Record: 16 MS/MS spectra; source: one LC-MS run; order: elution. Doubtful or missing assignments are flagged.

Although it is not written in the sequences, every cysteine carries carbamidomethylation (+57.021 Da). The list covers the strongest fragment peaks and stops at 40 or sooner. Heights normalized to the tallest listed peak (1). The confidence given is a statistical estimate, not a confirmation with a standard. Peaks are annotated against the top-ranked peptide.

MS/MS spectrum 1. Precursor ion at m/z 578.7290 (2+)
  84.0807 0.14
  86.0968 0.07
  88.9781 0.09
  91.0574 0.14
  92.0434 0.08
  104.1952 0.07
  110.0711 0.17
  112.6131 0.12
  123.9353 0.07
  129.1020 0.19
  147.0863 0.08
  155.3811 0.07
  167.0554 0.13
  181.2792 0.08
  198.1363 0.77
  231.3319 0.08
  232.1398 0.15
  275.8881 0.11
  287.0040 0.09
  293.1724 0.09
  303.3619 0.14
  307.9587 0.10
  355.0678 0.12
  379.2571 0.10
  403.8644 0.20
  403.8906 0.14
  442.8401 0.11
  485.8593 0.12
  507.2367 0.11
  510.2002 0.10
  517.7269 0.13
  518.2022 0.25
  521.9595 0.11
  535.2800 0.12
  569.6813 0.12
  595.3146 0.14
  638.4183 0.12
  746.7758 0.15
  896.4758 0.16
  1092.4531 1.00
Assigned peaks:
232.1398	y2
518.2022	b4
Peptide: MRDDMM[Oxidation]EGR
Confidence: tentative
Also possible: MRDDM[Oxidation]MEGR - tentative
These differ only in where the modification sits.

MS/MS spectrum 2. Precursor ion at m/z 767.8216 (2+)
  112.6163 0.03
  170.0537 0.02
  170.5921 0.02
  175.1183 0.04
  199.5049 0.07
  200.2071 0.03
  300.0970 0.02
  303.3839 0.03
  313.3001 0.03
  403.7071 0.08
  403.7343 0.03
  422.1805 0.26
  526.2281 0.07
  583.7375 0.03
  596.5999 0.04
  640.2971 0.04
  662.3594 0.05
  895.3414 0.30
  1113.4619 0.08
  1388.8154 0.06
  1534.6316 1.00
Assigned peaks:
175.1183	y1
422.1805	y3
526.2281	y8^2
583.7375	y9^2
640.2971	b6
895.3414	y7
1113.4619	b10
1534.6316	prec
Peptide: VGPDDRPTCDCSR
Confidence: good
Also possible: nothing close
Calculated monoisotopic mass: 1533.6300 Da
Mass error: -0.9 ppm
Bonds covered: 5 of 12
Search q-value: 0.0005

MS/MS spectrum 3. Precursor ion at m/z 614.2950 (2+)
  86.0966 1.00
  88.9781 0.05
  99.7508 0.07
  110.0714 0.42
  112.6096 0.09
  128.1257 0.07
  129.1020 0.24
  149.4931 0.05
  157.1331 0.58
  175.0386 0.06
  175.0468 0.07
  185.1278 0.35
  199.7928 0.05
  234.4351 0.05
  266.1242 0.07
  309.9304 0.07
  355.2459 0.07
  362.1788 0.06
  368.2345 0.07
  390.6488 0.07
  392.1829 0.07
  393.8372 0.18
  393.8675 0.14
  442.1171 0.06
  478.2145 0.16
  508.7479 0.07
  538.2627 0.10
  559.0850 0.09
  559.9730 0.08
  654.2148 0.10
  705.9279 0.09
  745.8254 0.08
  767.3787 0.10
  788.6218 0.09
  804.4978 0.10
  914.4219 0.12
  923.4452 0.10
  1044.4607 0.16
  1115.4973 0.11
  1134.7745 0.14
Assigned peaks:
86.0966	L/I immonium
110.0714	H immonium
157.1331	a2
185.1278	b2
478.2145	y4
914.4219	y8
Peptide: LAEGEIHSKDE
Confidence: good
Also possible: nothing close
Calculated monoisotopic mass: 1226.5779 Da
Mass error: -2.0 ppm
Bonds covered: 3 of 10
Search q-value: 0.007

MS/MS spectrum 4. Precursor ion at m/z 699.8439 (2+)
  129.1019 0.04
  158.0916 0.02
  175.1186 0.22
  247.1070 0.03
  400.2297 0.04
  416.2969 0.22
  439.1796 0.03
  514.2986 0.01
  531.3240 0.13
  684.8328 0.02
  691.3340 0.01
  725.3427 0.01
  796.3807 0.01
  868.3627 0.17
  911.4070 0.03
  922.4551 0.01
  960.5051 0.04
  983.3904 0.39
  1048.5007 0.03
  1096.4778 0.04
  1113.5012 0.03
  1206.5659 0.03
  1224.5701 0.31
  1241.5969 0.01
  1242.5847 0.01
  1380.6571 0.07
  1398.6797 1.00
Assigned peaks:
129.1019	y1-18
416.2969	y3
514.2986	y4-17
531.3240	y4
691.3340	prec-17^2
868.3627	b7
983.3904	b8
1096.4778	b9
1398.6797	prec
Peptide: ELEETHEDLRK
Confidence: tentative
Also possible: nothing close

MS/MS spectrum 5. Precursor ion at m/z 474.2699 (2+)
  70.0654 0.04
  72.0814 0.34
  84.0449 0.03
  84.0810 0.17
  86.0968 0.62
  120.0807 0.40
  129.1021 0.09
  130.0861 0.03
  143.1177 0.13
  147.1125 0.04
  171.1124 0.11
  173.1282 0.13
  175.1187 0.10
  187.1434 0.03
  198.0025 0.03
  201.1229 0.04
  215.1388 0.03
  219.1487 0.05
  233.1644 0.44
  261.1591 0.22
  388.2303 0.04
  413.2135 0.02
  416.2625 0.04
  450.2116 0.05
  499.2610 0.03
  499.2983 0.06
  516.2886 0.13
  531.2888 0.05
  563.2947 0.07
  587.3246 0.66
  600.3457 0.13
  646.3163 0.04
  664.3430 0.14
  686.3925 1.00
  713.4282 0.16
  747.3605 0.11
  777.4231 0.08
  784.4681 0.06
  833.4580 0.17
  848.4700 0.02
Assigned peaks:
72.0814	V immonium
84.0449	Q-17 immonium
86.0968	L/I immonium
143.1177	a2
171.1124	b2
175.1187	y1
450.2116	y3
499.2983	y4-64
563.2947	y4
600.3457	y5-64
664.3430	y5
713.4282	y6-64
777.4231	y6
784.4681	y7-64
848.4700	y7
Peptide: VALTLM[Oxidation]QR
Confidence: firm
Also possible: nothing close
Calculated monoisotopic mass: 946.5270 Da
Mass error: -1.8 ppm
Bonds covered: 6 of 7
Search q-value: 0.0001
Probable co-eluting peptide: LFVAQNVR (2+), giving b2 261.1591, y3 388.2303, y4 516.2886, y5 587.3246, y6 686.3925, y7 833.4580

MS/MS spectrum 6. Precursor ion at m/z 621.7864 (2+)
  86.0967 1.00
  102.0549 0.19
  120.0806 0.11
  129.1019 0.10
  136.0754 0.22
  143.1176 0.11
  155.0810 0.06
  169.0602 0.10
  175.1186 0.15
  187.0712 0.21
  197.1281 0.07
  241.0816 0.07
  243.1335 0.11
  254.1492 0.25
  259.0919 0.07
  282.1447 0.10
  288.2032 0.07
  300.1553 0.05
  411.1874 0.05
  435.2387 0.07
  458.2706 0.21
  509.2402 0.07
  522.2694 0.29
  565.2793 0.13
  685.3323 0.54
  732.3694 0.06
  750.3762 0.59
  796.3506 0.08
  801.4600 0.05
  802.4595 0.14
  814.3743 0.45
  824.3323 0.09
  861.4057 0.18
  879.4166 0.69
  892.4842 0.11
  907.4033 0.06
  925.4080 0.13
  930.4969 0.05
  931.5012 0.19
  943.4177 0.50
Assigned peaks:
86.0967	L/I immonium
102.0549	a1
136.0754	Y immonium
169.0602	b2-18
175.1186	y1
187.0712	b2
241.0816	internal EE-18
243.1335	internal IE
259.0919	internal EE
282.1447	b3-18
288.2032	y2
300.1553	b3
411.1874	b4-18
435.2387	y3
458.2706	y4-64
522.2694	y4
685.3323	y5
750.3762	y6-64
814.3743	y6
879.4166	y7-64
925.4080	y7-18
943.4177	y7
Peptide: EGIEEYSM[Oxidation]LR
Confidence: firm
Also possible: nothing close
Calculated monoisotopic mass: 1241.5598 Da
Mass error: -1.3 ppm
Bonds covered: 8 of 9
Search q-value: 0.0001

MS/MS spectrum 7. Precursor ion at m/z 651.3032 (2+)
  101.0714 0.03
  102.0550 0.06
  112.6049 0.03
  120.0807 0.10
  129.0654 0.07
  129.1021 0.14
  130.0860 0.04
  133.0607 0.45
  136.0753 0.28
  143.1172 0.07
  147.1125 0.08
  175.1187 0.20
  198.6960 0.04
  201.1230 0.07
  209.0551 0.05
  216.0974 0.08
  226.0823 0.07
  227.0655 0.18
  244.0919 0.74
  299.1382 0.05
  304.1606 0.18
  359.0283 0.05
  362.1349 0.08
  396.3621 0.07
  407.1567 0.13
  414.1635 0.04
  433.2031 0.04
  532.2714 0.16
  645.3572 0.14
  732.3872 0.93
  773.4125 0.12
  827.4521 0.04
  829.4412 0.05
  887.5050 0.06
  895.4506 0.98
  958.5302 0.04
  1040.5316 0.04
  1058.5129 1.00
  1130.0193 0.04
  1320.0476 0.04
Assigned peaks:
101.0714	Q immonium
102.0550	E immonium
136.0753	Y immonium
175.1187	y1
201.1230	internal SI
216.0974	a2
226.0823	b2-18
227.0655	b2-17
244.0919	b2
304.1606	y2
407.1567	b3
414.1635	internal YYS
433.2031	y3
532.2714	y4
645.3572	y5
732.3872	y6
895.4506	y7
1058.5129	y8
Peptide: DQYYSIVEER
Confidence: firm
Also possible: nothing close
Calculated monoisotopic mass: 1300.5935 Da
Mass error: -1.3 ppm
Bonds covered: 8 of 9
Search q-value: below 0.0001

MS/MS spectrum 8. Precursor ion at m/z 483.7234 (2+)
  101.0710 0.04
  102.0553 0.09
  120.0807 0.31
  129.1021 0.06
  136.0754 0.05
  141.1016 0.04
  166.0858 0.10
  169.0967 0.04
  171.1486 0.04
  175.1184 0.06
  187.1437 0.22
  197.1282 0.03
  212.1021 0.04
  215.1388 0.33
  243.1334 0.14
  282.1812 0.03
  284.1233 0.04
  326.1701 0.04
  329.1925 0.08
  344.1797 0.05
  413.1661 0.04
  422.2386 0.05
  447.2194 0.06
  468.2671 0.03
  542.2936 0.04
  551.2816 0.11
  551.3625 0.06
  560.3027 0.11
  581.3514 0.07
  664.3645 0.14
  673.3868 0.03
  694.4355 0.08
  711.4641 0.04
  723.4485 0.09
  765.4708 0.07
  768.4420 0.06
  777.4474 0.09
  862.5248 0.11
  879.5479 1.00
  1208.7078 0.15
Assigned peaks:
101.0710	Q immonium
102.0553	E immonium
120.0807	F immonium
166.0858	y1
187.1437	a2
197.1282	b2-18
215.1388	b2
326.1701	b3-18
344.1797	b3
Peptide: TLEAEQEF
Confidence: good
Also possible: nothing close
Calculated monoisotopic mass: 965.4342 Da
Mass error: -2.0 ppm
Bonds covered: 3 of 7
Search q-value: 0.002

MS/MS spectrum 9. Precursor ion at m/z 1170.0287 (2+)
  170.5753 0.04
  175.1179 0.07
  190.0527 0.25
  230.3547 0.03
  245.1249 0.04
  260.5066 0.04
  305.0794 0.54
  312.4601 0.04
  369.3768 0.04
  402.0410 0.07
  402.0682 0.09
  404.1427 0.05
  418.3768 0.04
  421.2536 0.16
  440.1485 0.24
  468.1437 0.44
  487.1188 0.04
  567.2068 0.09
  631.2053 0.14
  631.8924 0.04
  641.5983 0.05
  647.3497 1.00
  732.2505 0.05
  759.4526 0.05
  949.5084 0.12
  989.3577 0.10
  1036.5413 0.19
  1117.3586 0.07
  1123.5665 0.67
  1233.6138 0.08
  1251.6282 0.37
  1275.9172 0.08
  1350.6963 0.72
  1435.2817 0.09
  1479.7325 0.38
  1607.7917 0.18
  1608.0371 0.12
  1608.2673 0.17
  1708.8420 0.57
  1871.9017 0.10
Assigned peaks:
175.1179	y1
190.0527	b1
305.0794	b2
404.1427	b3-64
421.2536	y3
440.1485	a3
468.1437	b3
567.2068	b4-64
631.2053	b4
647.3497	y5
732.2505	b5
949.5084	y8
989.3577	b7
1036.5413	y9
1123.5665	y10
1233.6138	y11-18
1251.6282	y11
1350.6963	y12
1479.7325	y13
1607.7917	y14
1708.8420	y15
1871.9017	y16
Peptide: [Acetyl]-M[Oxidation]DYYTQEVQSSSSKPEFVR
Confidence: firm
Also possible: nothing close
Calculated monoisotopic mass: 2338.0423 Da
Mass error: +0.2 ppm
Bonds covered: 14 of 18
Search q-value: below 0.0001

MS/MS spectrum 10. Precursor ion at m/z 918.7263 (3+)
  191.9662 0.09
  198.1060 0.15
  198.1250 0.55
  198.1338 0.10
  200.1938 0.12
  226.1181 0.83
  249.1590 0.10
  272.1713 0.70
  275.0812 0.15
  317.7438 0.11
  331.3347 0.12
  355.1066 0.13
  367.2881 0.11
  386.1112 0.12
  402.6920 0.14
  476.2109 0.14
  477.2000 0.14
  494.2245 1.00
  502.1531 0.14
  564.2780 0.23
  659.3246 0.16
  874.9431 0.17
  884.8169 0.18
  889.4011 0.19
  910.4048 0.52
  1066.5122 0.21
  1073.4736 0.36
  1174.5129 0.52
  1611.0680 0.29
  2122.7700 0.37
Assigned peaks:
272.1713	y2
502.1531	b4-18
564.2780	y4
910.4048	y7
1073.4736	y8
1174.5129	y9
Peptide: ETCEVIFDNETNQTYSCVYEPR
Confidence: tentative
Also possible: nothing close

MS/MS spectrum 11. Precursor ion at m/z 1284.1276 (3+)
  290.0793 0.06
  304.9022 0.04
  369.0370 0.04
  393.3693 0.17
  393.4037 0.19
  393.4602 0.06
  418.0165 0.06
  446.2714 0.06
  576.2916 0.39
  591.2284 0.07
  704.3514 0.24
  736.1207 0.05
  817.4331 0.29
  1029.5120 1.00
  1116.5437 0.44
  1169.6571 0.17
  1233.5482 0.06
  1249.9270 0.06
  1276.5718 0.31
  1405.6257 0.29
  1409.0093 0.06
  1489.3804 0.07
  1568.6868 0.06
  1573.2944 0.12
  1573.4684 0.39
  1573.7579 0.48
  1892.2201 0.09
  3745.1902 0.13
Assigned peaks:
290.0793	internal EC
576.2916	y4
591.2284	b5
704.3514	y5
817.4331	y6
1029.5120	y8
1116.5437	y9
1276.5718	y10
1405.6257	y11
1568.6868	y12
Peptide: LCGMEGEECM[Oxidation]DDFNCCEEYECSPDLQCQLR
Confidence: fair
Also possible: LCGM[Oxidation]EGEECMDDFNCCEEYECSPDLQCQLR - speculative
These differ only in where the modification sits.

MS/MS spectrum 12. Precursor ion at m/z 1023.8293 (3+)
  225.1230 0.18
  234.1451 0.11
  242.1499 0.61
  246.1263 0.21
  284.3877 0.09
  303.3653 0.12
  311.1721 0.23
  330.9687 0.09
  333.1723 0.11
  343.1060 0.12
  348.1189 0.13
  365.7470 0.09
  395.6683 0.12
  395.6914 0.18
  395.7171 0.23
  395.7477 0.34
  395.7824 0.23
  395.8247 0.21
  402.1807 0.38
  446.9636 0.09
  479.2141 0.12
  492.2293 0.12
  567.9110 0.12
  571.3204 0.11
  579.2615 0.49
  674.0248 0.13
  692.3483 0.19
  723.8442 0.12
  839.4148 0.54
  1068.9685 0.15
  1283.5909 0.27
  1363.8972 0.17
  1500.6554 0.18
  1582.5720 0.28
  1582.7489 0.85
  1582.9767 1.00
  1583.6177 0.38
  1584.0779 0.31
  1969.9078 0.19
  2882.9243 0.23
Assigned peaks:
225.1230	b2-17
234.1451	y2
242.1499	b2
402.1807	b3
492.2293	y4
579.2615	y5
692.3483	y6
839.4148	y7
1283.5909	y11
1969.9078	y17
Peptide: IQCLGQLSTVNIDKTDGCQVFLSEESK
Confidence: good
Also possible: nothing close
Calculated monoisotopic mass: 3068.4795 Da
Mass error: -4.4 ppm
Bonds covered: 9 of 26
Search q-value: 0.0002

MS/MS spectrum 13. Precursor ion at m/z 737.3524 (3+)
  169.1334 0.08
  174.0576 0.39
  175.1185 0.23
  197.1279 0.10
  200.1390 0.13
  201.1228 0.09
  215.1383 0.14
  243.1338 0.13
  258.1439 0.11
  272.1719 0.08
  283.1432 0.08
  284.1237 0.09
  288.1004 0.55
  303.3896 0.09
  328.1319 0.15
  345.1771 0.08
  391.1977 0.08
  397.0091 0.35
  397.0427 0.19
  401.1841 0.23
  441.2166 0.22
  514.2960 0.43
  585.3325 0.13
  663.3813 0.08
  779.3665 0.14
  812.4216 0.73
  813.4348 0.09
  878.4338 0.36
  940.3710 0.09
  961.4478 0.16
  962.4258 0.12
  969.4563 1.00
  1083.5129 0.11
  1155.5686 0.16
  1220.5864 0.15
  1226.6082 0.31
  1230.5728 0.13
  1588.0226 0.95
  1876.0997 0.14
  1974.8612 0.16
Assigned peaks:
174.0576	b1
258.1439	internal SVA
288.1004	b2
345.1771	internal SSVA
391.1977	internal NLY
401.1841	b3
812.4216	y8
1155.5686	y11
1226.6082	y12
Peptide: [Acetyl]-MNLYFSSVASQQPGHSSLSK
Confidence: good
Also possible: nothing close
Calculated monoisotopic mass: 2209.0474 Da
Mass error: -5.4 ppm
Bonds covered: 6 of 19
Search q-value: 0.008

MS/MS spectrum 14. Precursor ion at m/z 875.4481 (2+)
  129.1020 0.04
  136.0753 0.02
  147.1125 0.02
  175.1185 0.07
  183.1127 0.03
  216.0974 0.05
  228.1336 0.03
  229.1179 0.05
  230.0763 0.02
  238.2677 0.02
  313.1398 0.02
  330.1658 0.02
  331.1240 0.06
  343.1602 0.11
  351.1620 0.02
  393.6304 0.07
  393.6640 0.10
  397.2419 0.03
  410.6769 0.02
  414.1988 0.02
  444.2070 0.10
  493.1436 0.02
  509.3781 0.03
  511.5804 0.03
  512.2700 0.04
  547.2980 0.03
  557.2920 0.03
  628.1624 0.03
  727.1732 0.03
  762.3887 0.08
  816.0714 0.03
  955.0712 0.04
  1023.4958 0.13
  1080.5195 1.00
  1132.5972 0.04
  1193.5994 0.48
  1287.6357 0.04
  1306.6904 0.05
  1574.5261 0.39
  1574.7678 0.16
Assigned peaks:
175.1185	y1
216.0974	internal TN
228.1336	internal NL
229.1179	b2
330.1658	b3
331.1240	internal DTN
444.2070	b4
547.2980	y4
557.2920	b5
762.3887	y7
1023.4958	y9
1080.5195	y10
1193.5994	y11
1306.6904	y12
Peptide: IDTNLLGFNGSASWVR
Confidence: firm
Also possible: nothing close
Calculated monoisotopic mass: 1748.8846 Da
Mass error: -1.7 ppm
Bonds covered: 9 of 15
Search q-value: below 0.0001

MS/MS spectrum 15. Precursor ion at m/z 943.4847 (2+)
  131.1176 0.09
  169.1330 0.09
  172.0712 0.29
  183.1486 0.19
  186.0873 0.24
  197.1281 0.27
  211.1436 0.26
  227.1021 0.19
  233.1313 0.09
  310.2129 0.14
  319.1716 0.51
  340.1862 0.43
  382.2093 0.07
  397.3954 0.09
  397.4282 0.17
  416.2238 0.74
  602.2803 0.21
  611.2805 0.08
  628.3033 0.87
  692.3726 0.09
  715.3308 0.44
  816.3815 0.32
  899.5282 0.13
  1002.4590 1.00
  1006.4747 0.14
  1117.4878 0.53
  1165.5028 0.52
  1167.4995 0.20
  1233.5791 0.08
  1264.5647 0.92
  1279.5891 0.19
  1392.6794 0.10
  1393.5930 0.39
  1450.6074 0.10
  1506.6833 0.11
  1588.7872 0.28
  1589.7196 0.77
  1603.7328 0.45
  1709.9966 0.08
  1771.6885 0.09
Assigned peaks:
186.0873	b2
319.1716	y3
416.2238	y4
1165.5028	y11
Peptide: ANIPVLLCAAQGFDPSGR
Confidence: tentative
Also possible: nothing close

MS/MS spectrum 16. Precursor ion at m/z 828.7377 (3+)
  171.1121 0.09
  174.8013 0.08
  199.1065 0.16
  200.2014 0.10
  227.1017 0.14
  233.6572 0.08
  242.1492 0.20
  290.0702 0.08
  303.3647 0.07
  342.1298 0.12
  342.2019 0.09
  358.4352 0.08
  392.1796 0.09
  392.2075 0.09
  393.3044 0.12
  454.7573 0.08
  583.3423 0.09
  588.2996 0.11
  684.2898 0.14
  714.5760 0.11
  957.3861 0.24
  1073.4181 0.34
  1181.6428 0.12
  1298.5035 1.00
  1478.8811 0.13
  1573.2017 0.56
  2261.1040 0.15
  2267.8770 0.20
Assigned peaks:
171.1121	b2
242.1492	b3
342.1298	internal PED
342.2019	internal ILD
583.3423	b6
684.2898	y4
957.3861	y7
1298.5035	y10
Peptide: GLAILDLLYTIPEDSGEYWCR
Confidence: good
Also possible: nothing close
Calculated monoisotopic mass: 2483.2043 Da
Mass error: -5.2 ppm
Bonds covered: 6 of 20
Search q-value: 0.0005

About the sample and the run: organism=Schistosoma mansoni. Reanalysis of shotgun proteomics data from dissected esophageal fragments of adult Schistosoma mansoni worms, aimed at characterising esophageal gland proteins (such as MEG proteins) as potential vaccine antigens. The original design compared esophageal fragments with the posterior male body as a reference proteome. Experimental condition: material: esophageal fragment of adult worm; time: adult, 45 days after mouse infection. enzyme=trypsin. Instrument of acquisition: Q Exactive HF.